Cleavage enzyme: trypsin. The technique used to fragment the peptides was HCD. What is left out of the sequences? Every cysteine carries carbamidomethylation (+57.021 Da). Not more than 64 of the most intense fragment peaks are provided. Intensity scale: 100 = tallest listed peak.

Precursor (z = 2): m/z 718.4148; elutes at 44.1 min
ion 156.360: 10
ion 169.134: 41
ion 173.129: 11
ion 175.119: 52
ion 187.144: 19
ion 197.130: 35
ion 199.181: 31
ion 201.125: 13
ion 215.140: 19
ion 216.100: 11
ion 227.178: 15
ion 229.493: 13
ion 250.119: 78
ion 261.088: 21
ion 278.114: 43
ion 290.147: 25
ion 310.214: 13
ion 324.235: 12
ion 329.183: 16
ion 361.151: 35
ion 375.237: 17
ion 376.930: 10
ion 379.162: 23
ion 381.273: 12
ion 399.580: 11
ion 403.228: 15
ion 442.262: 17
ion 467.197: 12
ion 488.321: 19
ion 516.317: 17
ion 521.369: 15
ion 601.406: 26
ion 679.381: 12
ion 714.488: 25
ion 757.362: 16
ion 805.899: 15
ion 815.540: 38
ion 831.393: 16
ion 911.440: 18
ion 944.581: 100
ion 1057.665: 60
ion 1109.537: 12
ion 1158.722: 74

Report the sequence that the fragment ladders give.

The precursor sits at m/z 718.4148 with charge 2+, so the neutral mass is 1434.815 Da.

With water plus a proton (19.018) as the starting point, the y ladder from the C-terminus reads:
y1 175.119: +156.101 = R
y3 375.237: +200.118 = possibly L/I + S, or T + V
y4 488.321: +113.084 = L/I
y5 601.406: +113.085 = L/I
y6 714.488: +113.082 = L/I
y7 815.540: +101.052 = T
y8 944.581: +129.041 = E
y9 1057.665: +113.084 = L/I
y10 1158.722: +101.057 = T
Step from the last y ion to MH+: 277.10 = possibly N + Y

b series, read from the N-terminus, starting from a proton (1.007):
b2 278.114: +277.107 = possibly N + Y
b3 379.162: +101.048 = T

Result: <277.107>TLETLLL<200.118>R, incomplete where a mass is shown. Each L may be isoleucine.

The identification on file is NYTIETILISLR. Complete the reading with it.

NY accounts for the 277.107 gap (calc. 277.106).
SL accounts for the 200.118 gap (calc. 200.116).
Peptide mass: 1434.808 Da (calculated).

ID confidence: firm, 99%
Interpreted peaks: [(175.12, "y1"), (375.24, "y3"), (488.32, "y4"), (601.41, "y5"), (714.49, "y6"), (815.54, "y7"), (944.58, "y8"), (1057.67, "y9"), (1158.72, "y10"), (278.11, "b2"), (379.16, "b3"), (261.09, "b2-NH3"), (361.15, "b3-H2O"), (250.12, "a2"), (173.13, "int IS-CO"), (187.14, "int TI-CO"), (197.13, "int TI-H2O"), (199.18, "int IL-CO"), (201.13, "int IS"), (215.14, "int TI"), (227.18, "int IL")]